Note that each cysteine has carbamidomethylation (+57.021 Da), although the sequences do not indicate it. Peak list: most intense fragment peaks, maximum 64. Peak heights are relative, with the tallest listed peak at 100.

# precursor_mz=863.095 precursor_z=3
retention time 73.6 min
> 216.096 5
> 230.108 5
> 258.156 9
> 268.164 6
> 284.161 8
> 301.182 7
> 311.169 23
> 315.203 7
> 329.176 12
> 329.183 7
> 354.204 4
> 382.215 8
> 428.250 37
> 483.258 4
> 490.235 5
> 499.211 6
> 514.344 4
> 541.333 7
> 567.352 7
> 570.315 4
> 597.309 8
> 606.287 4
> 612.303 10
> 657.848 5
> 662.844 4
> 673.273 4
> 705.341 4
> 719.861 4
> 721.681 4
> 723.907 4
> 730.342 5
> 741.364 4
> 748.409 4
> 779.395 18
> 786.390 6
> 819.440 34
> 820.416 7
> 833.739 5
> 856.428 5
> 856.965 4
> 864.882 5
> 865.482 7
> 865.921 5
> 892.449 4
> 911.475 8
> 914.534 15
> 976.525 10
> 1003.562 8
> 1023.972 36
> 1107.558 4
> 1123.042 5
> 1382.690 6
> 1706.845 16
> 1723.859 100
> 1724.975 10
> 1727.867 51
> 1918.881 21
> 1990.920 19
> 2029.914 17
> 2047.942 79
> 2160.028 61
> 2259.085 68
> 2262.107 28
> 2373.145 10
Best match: NTIVIGASCDTNEVHFAWLNTPK [90%]
Monoisotopic mass: 2586.2537 Da
Matched intensity: 34%
Backbone bonds with an ion: 6 of 22
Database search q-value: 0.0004
Observed mass: 2586.263 Da
Residues whose order the peaks leave open: N1-T2, G6-A7, S8-H15, F16-K23
Ions assigned: 2259.085: y20; 2160.028: y19; 428.250: b4; 1023.972: y18++; 311.169: b3-H2O; 1918.881: y16; 2029.914: y18-NH3; 976.525: y8; 301.182: a3; 329.183: b3; 541.333: b5; 216.096: b2; 719.861: y12-NH3++; 662.844: y11-NH3++

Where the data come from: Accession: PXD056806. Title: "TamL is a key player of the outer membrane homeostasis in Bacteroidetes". The biological material was derived from Flavobacterium johnsoniae. Experimental condition: medium: CYE medium. The peptides come from proteins digested with trypsin. The measurements were made on timsTOF Pro.